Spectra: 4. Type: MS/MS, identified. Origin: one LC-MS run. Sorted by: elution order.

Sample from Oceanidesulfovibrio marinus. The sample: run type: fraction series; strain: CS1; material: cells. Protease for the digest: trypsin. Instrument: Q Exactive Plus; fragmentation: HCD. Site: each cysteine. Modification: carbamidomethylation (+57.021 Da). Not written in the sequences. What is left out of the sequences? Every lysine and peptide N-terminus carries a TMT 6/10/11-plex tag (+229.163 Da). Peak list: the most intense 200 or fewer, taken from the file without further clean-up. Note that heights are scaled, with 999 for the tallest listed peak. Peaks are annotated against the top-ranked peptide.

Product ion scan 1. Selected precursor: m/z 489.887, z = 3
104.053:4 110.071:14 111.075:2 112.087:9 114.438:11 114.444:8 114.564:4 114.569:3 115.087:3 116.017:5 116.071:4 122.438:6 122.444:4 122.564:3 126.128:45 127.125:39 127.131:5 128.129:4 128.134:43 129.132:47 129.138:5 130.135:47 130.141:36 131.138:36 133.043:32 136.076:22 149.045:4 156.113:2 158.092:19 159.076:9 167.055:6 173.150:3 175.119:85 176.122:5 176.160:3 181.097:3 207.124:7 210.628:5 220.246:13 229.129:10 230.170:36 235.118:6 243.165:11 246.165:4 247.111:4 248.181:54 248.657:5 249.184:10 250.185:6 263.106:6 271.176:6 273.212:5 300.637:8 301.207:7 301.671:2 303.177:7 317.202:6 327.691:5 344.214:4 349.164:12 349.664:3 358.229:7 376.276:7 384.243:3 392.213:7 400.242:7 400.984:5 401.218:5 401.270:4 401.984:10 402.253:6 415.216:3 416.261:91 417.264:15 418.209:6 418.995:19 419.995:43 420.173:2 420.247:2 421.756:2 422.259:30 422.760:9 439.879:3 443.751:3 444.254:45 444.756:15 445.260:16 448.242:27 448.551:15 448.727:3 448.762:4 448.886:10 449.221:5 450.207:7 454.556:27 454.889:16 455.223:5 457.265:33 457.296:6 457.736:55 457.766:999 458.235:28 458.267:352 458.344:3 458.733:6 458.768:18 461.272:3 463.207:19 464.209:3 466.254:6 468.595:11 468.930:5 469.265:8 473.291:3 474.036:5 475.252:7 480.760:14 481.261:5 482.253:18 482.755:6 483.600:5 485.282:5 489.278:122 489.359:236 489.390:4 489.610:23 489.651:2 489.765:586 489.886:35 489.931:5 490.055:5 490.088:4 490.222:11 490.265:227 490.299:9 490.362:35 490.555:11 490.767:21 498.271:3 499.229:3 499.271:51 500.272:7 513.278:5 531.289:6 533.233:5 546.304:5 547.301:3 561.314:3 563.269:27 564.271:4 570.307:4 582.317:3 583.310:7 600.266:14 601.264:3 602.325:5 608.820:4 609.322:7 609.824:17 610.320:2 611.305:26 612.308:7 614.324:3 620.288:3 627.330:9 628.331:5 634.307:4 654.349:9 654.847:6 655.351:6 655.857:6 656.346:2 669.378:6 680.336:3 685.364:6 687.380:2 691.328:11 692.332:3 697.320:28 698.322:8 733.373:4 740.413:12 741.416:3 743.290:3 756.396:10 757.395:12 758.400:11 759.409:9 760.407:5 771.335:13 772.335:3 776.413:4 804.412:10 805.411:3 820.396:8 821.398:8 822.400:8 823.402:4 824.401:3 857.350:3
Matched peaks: y1 +R (175.119), y2 +Q (303.177), y3 +C (463.207), y4 +H (600.266), y4²⁺ (300.637), y5 +P (697.320), y5²⁺ (349.164), y6 +C (857.350), b1 +S (317.202), b2 +M (448.242), b3 +Y (611.305), b4 +C (771.335), y1-NH3 (158.092), a2 (420.247), a3 (583.310), parent³⁺ (489.886), immonium M (104.053), immonium H (110.071), immonium R-NH3 (112.087), immonium C(cam) (133.043), immonium Y (136.076), cleaved tag (230.170), reporter (126.128), reporter (127.125), reporter (127.131), reporter (128.129), reporter (128.134), reporter (129.132), reporter (129.138), reporter (130.135), reporter (130.141), reporter (131.138), immonium H iso1 (111.075), y1 iso1 (176.122), y5²⁺ iso1 (349.664), y3 iso1 (464.209), y4 iso1 (601.264), b3 iso1 (612.308), y5 iso1 (698.322), b4 iso1 (772.335)
Possible sequences:
1. SMYCPHCQR: 0.90
PTMs: only the fixed ones | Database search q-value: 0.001 | Source protein: TlpA family protein disulfide reductase (DQK91_14320, A0A6P1ZEX2) | Species: Oceanidesulfovibrio marinus | Specificity: one end was not made by the enzyme | Residues the ladder does not order: none

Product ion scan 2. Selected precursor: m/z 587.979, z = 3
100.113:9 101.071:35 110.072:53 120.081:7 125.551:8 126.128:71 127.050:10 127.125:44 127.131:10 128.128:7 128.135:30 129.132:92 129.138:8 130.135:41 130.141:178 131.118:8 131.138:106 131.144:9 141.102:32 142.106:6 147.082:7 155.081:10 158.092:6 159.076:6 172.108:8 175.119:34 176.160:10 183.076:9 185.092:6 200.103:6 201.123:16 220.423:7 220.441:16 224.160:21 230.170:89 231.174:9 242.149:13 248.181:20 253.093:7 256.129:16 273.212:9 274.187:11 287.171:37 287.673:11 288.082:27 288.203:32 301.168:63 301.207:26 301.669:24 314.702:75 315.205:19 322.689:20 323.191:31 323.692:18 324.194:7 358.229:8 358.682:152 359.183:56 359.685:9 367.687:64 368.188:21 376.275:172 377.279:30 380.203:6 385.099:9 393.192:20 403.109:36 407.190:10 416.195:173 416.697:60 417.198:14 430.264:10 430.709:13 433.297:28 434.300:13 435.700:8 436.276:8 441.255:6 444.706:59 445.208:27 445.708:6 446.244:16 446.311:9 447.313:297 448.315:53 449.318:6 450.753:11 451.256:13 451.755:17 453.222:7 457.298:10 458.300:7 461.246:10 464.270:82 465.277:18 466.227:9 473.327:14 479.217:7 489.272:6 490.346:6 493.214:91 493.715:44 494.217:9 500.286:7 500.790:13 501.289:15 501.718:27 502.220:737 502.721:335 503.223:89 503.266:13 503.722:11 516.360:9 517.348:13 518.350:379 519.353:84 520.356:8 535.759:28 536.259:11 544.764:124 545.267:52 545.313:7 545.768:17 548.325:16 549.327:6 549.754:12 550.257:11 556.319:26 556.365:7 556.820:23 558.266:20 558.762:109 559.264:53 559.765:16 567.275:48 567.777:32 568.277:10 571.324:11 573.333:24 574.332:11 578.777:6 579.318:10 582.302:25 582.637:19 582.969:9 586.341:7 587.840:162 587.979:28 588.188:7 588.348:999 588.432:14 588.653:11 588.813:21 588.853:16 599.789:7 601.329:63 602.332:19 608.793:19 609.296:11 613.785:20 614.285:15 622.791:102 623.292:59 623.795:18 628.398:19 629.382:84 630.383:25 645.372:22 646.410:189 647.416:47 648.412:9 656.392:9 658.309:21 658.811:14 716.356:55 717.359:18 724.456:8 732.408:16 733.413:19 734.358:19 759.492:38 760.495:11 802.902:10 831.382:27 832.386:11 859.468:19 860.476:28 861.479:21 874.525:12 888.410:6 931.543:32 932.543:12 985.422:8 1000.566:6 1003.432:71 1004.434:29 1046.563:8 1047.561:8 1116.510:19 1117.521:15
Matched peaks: y1 +K (376.275), y2 +A (447.313), y2²⁺ (224.160), y3 +A (518.350), y4 +Q (646.410), y5 +I (759.492), y6 +D (874.525), y7 +G (931.543), y8 +N[Deamidated] (1046.563), b1 +A (301.207), b2 +Y (464.270), b3 +H (601.329), b3²⁺ (301.168), b4 +D (716.356), b4²⁺ (358.682), b5 +N[Deamidated] (831.382), b5²⁺ (416.195), b6 +G (888.410), b6²⁺ (444.706), b7 +D (1003.432), b7²⁺ (502.220), b8 +I (1116.510), b8²⁺ (558.762), b9²⁺ +Q (622.791), b10²⁺ +A (658.309), y4-H2O (628.398), y4-NH3 (629.382), b5-H2O²⁺ (407.190), b6-H2O²⁺ (435.700), b7-H2O (985.422), b7-H2O²⁺ (493.214), b8-H2O²⁺ (549.754), b9-H2O²⁺ (613.785), a1 (273.212), a2 (436.276), a3 (573.333), parent-NH3³⁺ (582.302), parent³⁺ (587.979), int(QA-CO) (172.108), int(QA) (200.103), int(IQ) (242.149), int(HD) (253.093), int(DN[Deamidated]G) (288.082), int(DN[Deamidated]GD) (403.109), immonium Q (101.071), immonium H (110.072), cleaved tag (230.170), reporter (126.128), reporter (127.125), reporter (127.131), reporter (128.128), reporter (128.135), reporter (129.132), reporter (129.138), reporter (130.135), reporter (130.141), reporter (131.138), reporter (131.144), cleaved tag iso1 (231.174), b3²⁺ iso1 (301.669), b4²⁺ iso1 (359.183), b4²⁺ iso2 (359.685), y1 iso1 (377.279), b5²⁺ iso1 (416.697), b5²⁺ iso2 (417.198), b6²⁺ iso1 (445.208), b6²⁺ iso2 (445.708), y2 iso1 (448.315), y2 iso2 (449.318), b2 iso1 (465.277), b7-H2O²⁺ iso1 (493.715), b7-H2O²⁺ iso2 (494.217), b7²⁺ iso1 (502.721), b7²⁺ iso2 (503.223), b7²⁺ iso3 (503.722), y3 iso1 (519.353), y3 iso2 (520.356), b8-H2O²⁺ iso1 (550.257), b8²⁺ iso1 (559.264), b8²⁺ iso2 (559.765), a3 iso1 (574.332), parent-NH3³⁺ iso1 (582.637), parent-NH3³⁺ iso2 (582.969), b3 iso1 (602.332), b9-H2O²⁺ iso1 (614.285), b9²⁺ iso1 (623.292), b9²⁺ iso2 (623.795), y4-NH3 iso1 (630.383), y4 iso1 (647.416), b10²⁺ iso1 (658.811), b4 iso1 (717.359), y5 iso1 (760.495), b5 iso1 (832.386), y7 iso1 (932.543), b7 iso1 (1004.434), y8 iso1 (1047.561), b8 iso1 (1117.521)
Possible sequences:
1. AYHDN[Deamidated]GDIQAAK: 0.99
PTMs: deamidation on N5 | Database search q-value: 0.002 | Source protein: PEP-CTERM system TPR-repeat protein PrsT (prsT, A0A6P1ZFK3) | Species: Oceanidesulfovibrio marinus | Residues the ladder does not order: none

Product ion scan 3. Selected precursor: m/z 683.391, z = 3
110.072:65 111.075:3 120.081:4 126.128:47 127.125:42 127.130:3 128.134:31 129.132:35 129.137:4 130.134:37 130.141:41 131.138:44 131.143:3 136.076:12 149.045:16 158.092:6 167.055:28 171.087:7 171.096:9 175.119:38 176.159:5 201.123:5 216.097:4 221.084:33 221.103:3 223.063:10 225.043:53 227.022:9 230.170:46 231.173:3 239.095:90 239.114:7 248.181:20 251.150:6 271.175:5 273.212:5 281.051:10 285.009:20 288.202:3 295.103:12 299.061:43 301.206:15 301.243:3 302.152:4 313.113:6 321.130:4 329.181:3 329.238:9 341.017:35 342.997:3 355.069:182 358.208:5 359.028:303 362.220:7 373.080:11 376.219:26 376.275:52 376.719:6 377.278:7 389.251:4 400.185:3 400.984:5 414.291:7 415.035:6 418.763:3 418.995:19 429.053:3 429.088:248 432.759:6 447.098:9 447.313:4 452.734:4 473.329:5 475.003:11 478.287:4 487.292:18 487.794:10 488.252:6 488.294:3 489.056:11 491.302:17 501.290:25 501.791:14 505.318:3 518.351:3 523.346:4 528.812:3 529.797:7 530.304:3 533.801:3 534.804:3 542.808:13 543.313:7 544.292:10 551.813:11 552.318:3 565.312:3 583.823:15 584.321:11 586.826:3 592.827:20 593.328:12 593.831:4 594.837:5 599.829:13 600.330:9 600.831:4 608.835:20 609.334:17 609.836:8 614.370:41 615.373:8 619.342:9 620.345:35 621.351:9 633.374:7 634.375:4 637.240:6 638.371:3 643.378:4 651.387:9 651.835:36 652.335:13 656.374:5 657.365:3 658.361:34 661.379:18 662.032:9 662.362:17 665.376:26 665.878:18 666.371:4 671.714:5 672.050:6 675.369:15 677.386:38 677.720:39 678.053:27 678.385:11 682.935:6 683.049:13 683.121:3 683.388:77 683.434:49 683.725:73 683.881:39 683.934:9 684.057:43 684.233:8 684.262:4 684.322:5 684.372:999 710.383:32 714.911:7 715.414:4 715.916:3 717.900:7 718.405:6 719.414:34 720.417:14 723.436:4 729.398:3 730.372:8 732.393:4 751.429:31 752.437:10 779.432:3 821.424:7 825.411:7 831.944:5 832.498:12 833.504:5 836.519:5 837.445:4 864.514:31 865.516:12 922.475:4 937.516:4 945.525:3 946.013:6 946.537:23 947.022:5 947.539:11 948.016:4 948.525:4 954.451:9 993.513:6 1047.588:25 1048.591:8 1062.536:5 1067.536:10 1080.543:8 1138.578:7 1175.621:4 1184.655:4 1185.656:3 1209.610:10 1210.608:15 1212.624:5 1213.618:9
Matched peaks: y1 +K (376.275), y2 +N[Deamidated] (491.302), y3 +E (620.345), y4 +V (719.414), y5 +L (832.498), y6 +N (946.537), y7 +T (1047.588), y8 +H (1184.655), y8²⁺ (592.827), y10²⁺ +HL (717.900), b1 +V (329.238), b4 +LGD (614.370), b5 +H (751.429), b5²⁺ (376.219), b6 +L (864.514), b6²⁺ (432.759), b7²⁺ +H (501.290), b8²⁺ +T (551.813), b9²⁺ +N (608.835), b10²⁺ +L (665.376), b11²⁺ +V (714.911), b12²⁺ +E (779.432), y8-H2O²⁺ (583.823), b8-H2O²⁺ (542.808), b9-H2O²⁺ (599.829), b10-H2O²⁺ (656.374), a1 (301.243), a5 (723.436), a6 (836.519), parent-H2O³⁺ (677.386), parent³⁺ (683.388), int(TNL) (329.181), immonium H (110.072), cleaved tag (230.170), reporter (126.128), reporter (127.125), reporter (127.130), reporter (128.134), reporter (129.132), reporter (129.137), reporter (130.134), reporter (130.141), reporter (131.138), reporter (131.143), immonium H iso1 (111.075), cleaved tag iso1 (231.173), b5²⁺ iso1 (376.719), y1 iso1 (377.278), b7²⁺ iso1 (501.791), b8-H2O²⁺ iso1 (543.313), b8²⁺ iso1 (552.318), y8-H2O²⁺ iso1 (584.321), y8²⁺ iso1 (593.328), y8²⁺ iso2 (593.831), b9-H2O²⁺ iso1 (600.330), b9-H2O²⁺ iso2 (600.831), b9²⁺ iso1 (609.334), b9²⁺ iso2 (609.836), b4 iso1 (615.373), y3 iso1 (621.351), b10²⁺ iso1 (665.878), parent-H2O³⁺ iso1 (677.720), parent-H2O³⁺ iso2 (678.053), parent-H2O³⁺ iso3 (678.385), parent³⁺ iso1 (683.725), parent³⁺ iso2 (684.057), b11²⁺ iso1 (715.414), b11²⁺ iso2 (715.916), y10²⁺ iso1 (718.405), y4 iso1 (720.417), b5 iso1 (752.437), y5 iso1 (833.504), b6 iso1 (865.516), y6 iso1 (947.539), y7 iso1 (1048.591), y8 iso1 (1185.656)
Possible sequences:
1. VLGDHLHTNLVEN[Deamidated]K: 0.99
PTMs: deamidation on N13 | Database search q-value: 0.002 | Source protein: Glutamine synthetase (DQK91_03950, A0A6P1ZJN8) | Species: Oceanidesulfovibrio marinus | Residues the ladder does not order: L2-D4

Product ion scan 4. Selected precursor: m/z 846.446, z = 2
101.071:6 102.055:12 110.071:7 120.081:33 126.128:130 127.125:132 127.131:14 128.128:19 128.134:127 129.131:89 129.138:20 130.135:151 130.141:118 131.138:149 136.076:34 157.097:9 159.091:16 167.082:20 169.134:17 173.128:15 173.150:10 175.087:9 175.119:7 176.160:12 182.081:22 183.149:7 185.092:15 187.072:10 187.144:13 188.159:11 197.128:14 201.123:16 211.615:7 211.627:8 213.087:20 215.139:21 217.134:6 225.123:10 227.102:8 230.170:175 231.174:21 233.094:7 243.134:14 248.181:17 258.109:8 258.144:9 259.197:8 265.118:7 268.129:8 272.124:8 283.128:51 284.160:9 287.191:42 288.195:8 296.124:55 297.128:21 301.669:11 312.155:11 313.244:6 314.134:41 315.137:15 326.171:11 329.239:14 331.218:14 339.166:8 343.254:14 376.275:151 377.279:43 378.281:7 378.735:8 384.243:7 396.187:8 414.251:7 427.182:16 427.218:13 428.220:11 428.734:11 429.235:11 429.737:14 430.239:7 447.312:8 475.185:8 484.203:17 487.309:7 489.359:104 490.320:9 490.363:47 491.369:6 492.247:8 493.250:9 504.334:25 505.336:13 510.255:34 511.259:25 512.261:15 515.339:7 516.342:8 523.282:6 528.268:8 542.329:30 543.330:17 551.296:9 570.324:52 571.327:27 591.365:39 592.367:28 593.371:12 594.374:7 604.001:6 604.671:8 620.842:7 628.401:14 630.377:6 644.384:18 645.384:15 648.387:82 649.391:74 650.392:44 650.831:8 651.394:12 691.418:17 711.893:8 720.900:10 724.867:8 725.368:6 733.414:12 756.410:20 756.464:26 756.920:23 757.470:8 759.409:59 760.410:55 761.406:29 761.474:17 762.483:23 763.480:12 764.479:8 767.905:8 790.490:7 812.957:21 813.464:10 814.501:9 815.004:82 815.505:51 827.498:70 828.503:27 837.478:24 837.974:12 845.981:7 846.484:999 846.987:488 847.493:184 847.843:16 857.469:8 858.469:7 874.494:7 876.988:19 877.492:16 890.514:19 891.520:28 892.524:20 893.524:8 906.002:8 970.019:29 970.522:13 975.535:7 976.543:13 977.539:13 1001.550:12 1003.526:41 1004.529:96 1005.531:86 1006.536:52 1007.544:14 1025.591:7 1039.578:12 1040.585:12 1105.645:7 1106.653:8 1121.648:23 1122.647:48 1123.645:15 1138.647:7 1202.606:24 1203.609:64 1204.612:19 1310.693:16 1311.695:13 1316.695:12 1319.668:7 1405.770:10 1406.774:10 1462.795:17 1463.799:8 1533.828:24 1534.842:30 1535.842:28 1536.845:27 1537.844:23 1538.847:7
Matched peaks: y1 +Y (182.081), y2 +T (283.128), b1 +V (329.239), b3 +WL (628.401), b4 +Q (756.464), b5 +A (827.498), b7 +PD (1039.578), b8 +V (1138.647), b10 +DG (1310.693), y2-H2O (265.118), immonium Q (101.071), immonium Y (136.076), immonium W (159.091), cleaved tag (230.170), reporter (126.128), reporter (127.125), reporter (127.131), reporter (128.128), reporter (128.134), reporter (129.131), reporter (129.138), reporter (130.135), reporter (130.141), reporter (131.138), cleaved tag iso1 (231.174), b4 iso1 (757.470), b5 iso1 (828.503), b7 iso1 (1040.585), b10 iso1 (1311.695)
Possible sequences:
1. VWLQAPDVDGVTY: 0.90
PTMs: only the fixed ones | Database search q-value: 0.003 | Source protein: Ribosomal protein uS12 methylthiotransferase RimO (rimO, A0A6P1ZP16) | Species: Oceanidesulfovibrio marinus | Specificity: one end was not made by the enzyme | Residues the ladder does not order: W2-L3, P6-D7, D9-G10